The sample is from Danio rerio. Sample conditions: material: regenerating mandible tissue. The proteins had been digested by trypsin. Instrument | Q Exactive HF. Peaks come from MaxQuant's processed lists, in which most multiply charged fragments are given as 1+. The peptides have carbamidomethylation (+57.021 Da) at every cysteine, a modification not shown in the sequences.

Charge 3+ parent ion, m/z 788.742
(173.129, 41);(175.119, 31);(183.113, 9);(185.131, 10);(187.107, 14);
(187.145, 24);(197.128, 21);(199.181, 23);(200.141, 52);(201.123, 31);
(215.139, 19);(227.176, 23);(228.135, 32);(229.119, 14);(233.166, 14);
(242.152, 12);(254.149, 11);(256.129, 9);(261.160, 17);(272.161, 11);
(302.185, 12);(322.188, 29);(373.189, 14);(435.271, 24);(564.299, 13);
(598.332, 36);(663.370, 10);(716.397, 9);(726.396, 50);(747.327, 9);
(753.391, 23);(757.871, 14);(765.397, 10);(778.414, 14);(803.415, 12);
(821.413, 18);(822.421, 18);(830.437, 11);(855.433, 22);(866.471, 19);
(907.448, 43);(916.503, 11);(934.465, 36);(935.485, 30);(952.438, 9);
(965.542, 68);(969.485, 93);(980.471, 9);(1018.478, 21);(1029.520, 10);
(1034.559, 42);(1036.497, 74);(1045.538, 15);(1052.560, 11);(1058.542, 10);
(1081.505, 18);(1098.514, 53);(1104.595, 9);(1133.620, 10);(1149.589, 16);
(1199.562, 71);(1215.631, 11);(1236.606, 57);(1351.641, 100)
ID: SSVLQHTIVSLTENEQYLFR [near certain]
Modified residues: none
Elemental formula: C105H166N28O34
Calculated monoisotopic mass: 2363.2121 Da
Explained intensity: 38%
Protein: Titin isoform X1 (ttn.2, A0AC58GHF7)
Location: 28384-28403
Residues whose order the peaks leave open: S1-T7
Fragment ions:
- y7, 969.485
- y9, 1199.562
- b9, 965.542
- y8, 1098.514
- y5, 726.396
- b10-H2O, 1034.559
- y4, 598.332
- y1, 175.119
- y2, 322.188
- y3, 435.271
- b7, 753.391
- y6, 855.433
- b8, 866.471
- y8-NH3, 1081.505
- b10, 1052.560
- y7-NH3, 952.438
- b3-H2O, 256.129